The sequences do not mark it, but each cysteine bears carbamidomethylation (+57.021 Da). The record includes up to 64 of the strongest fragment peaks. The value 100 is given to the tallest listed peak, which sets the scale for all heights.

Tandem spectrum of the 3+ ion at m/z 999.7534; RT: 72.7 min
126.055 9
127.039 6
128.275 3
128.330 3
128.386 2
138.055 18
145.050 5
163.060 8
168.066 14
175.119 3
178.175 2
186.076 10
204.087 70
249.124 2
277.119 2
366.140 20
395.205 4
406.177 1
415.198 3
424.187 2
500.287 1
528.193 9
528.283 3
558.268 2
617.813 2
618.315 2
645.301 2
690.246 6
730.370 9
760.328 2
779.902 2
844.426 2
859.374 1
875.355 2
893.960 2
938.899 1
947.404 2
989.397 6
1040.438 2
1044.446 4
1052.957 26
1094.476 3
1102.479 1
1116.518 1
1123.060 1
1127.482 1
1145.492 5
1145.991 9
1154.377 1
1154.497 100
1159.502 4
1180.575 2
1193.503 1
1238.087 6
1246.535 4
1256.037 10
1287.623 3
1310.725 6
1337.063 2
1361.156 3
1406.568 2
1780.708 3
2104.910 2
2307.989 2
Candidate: LDWLGNCSGLNDDSYGYR with an N-glycan of about 892 Da, composition not settled [90%]
Peak identities: 175.119 = y1+ | 395.205 = y3+ | 558.268 = y4+ | 645.301 = y5+ | 760.328 = y6+ | 875.355 = y7+ | 989.397 = y8+ | 1102.479 = y9+ | 1159.502 = y10+ | 1246.535 = y11+ | 1406.568 = y12+ | 938.899 = y16++ | 415.198 = b3+ | 528.283 = b4+ | 859.374 = b7+ | 1116.518 = b10+ | 500.287 = a4+ | 138.055 = HexNAc fragment oxonium | 168.066 = HexNAc-2H2O oxonium | 186.076 = HexNAc-H2O oxonium | 204.087 = HexNAc oxonium | 366.140 = HexHexNAc oxonium | 528.193 = Hex2HexNAc oxonium | 1052.957 = Y0++ | 1154.497 = Y1++ | 1256.037 = Y2++ | 1337.063 = Y3++ | 2104.910 = Y0+ | 2307.989 = Y1+

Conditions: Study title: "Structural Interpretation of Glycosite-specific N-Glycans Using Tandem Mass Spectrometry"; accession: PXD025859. Proteins were cut into peptides with trypsin. How were the spectra acquired? On Orbitrap Fusion Lumos, using HCD.